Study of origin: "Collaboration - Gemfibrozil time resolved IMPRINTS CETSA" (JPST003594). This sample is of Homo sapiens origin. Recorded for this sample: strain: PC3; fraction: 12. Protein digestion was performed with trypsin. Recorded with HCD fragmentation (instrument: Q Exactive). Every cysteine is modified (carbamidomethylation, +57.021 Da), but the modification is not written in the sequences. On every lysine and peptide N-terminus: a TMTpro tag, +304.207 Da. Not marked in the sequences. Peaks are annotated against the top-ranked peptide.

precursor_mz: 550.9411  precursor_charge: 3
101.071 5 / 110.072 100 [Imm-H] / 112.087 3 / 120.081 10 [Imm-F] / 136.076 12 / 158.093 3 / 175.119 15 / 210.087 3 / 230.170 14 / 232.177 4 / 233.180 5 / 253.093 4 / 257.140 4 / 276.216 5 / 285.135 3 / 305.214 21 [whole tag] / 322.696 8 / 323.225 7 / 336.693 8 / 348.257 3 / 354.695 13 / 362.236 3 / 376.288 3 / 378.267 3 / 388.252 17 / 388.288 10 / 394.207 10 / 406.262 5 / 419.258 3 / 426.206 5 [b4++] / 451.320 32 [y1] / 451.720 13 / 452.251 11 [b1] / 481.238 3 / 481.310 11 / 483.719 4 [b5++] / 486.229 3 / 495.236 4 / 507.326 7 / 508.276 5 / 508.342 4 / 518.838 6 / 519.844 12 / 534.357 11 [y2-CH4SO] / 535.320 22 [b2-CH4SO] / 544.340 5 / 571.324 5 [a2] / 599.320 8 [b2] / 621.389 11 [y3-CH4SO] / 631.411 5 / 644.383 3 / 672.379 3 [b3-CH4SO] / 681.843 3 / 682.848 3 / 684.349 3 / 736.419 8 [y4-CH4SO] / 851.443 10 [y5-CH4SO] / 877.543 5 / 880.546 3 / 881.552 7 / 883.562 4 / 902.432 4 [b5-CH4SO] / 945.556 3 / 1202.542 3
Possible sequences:
  M(+15.99)FHDDSM(+15.99)K (confident, 99%)
PTMs: oxidation on M1 and oxidation on M7; Elemental formula: C58[13C]14H113N13[15N]4O22S2; Calculated monoisotopic mass: 1649.8039 Da; Error: -1.4 ppm; Bonds covered: 5 of 7; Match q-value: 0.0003; Protein's organism: Homo sapiens; Precursor neutral mass: 1649.801 Da; Order not shown by the fragments: H3-D4, S6-M7